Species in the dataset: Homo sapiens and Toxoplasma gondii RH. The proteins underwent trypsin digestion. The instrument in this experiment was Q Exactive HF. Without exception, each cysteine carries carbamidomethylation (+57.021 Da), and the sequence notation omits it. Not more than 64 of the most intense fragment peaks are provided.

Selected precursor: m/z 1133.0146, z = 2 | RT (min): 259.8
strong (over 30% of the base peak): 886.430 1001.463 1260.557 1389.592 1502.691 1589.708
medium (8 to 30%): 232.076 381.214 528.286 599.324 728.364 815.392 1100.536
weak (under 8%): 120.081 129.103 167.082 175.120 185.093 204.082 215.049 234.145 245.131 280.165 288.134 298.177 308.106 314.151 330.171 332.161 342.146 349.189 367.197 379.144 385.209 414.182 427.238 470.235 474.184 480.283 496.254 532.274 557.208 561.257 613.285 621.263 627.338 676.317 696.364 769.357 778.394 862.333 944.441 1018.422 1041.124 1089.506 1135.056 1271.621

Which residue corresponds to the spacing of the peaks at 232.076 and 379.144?
Here the gap is 147.068, a match for phenylalanine (F) with its residue mass of 147.068.

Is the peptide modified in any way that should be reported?
None to report.

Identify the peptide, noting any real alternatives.
ACFPSLSIECVDASEAFFSK
Reliability: 99%

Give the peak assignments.
234.15 → y2+
381.21 → y3+
528.29 → y4+
599.32 → y5+
728.36 → y6+
815.39 → y7+
886.43 → y8+
1001.46 → y9+
1100.54 → y10+
1260.56 → y11+
1389.59 → y12+
1502.69 → y13+
1589.71 → y14+
232.08 → b2+
379.14 → b3+
676.32 → b6+
129.10 → y1-H2O+
204.08 → a2+
167.08 → internal PS-H2O
185.09 → internal PS
245.13 → internal FP
280.17 → internal PSL-H2O
298.18 → internal PSL
308.11 → internal CF
314.15 → internal FPS-H2O
332.16 → internal FPS
385.21 → internal PSLS
627.34 → internal PSLSIE
120.08 → F immonium